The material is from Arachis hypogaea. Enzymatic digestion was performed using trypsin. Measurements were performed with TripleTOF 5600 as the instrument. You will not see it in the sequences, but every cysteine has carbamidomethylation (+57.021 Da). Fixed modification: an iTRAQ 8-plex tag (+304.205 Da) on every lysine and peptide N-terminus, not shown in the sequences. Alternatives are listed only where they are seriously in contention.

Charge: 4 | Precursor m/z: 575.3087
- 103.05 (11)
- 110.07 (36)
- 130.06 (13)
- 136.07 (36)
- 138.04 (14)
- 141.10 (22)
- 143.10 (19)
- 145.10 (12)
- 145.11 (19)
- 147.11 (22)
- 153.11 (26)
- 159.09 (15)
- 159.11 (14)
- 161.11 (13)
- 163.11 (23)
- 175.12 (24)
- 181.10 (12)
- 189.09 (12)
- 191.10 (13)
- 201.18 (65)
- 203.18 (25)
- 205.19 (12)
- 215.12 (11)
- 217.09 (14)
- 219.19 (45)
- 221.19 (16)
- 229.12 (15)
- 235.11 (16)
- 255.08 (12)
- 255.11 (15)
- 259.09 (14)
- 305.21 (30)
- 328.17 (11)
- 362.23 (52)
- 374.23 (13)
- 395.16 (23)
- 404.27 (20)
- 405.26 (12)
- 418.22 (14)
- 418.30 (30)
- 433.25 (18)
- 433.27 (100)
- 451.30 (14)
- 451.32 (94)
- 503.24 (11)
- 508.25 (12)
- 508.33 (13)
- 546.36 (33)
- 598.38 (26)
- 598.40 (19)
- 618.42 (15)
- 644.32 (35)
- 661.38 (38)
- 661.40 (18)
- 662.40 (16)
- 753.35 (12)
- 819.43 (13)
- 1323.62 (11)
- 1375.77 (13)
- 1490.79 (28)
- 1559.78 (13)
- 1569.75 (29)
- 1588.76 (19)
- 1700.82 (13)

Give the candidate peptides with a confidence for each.
GALDFDEDRYTLFK, almost certain

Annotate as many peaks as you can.
Imm-Y at 136.07; whole tag at 305.21; b1 at 362.23; b2 at 433.27; y1 at 451.32; b3 at 546.36; y2 at 598.38; b4 at 661.38; y10(2+) at 819.43; y8 at 1375.77; y9 at 1490.79; b11-H2O at 1569.75; b12 at 1700.82

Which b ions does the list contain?
b1, b2, b3, b4 and b12.

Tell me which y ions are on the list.
y1, y2, y8, y9 and y10.

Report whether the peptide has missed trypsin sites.
1, C-terminal to R9.